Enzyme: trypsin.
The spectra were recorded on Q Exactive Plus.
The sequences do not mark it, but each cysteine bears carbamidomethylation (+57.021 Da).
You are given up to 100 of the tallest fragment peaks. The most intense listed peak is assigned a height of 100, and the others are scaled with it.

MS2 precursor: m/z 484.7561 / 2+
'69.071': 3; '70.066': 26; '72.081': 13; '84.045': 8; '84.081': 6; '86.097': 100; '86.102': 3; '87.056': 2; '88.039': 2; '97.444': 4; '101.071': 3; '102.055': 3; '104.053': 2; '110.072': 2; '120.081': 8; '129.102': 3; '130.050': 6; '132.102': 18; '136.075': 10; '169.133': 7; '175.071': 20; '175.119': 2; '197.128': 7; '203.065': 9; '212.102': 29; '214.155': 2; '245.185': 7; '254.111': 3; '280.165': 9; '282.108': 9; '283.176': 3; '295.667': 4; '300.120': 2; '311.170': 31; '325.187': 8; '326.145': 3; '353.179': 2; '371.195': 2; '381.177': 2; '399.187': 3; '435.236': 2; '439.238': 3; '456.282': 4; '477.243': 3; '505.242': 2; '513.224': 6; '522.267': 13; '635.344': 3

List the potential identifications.
DSPVNPNIL
Posterior probability: 99%
Alternatives: none

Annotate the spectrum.
y(1) at 132.102 | y(2) at 245.185 | y(4) at 456.282 | b(2) at 203.065 | b(3) at 300.120 | b(4) at 399.187 | b(5) at 513.224 | b(3)-18 at 282.108 | b(4)-18 at 381.177 | a(1) at 88.039 | a(2) at 175.071 | a(4) at 371.195 | internal-PV-28 at 169.133 | internal-PV at 197.128 | internal-NP at 212.102 | internal-PVN at 311.170 | internal-PNI at 325.187 | internal-NPN at 326.145 | internal-PVNPN at 522.267 | P immonium at 70.066 | V immonium at 72.081 | L/I immonium at 86.097 | N immonium at 87.056

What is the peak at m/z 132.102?
Ion: y(1). m/z: 132.102. Corresponds to the last residue (L), charge 1+.

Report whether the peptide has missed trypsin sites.
Missed sites: 0.